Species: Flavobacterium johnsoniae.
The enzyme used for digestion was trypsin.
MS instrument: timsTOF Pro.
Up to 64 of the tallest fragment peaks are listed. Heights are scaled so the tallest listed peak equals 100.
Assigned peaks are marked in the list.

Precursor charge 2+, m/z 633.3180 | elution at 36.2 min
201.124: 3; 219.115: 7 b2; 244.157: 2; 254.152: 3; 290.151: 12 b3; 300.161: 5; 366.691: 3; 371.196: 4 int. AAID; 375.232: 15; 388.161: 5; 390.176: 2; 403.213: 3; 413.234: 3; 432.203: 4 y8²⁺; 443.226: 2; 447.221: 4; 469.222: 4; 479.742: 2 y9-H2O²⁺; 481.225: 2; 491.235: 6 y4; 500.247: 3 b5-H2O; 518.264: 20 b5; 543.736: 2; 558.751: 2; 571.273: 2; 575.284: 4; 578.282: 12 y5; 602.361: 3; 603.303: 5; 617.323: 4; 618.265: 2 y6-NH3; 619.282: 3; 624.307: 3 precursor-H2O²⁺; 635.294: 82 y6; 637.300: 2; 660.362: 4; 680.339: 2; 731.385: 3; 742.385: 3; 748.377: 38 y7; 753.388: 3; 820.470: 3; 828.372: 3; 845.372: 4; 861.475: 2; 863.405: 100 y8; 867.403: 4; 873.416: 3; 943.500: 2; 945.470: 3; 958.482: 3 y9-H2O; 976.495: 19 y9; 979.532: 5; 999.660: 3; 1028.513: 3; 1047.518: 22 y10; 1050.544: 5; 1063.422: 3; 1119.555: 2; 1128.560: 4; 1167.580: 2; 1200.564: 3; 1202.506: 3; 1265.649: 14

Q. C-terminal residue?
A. R (arginine).

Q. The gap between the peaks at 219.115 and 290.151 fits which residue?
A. gap=71.036; residue=alanine (A); residue mass=71.037

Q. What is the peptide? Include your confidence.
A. FAAIDIGSNAMR
How sure: firm, 99%
Runners-up: n/a

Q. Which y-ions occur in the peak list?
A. y4, y5, y6, y7, y8, y9 and y10.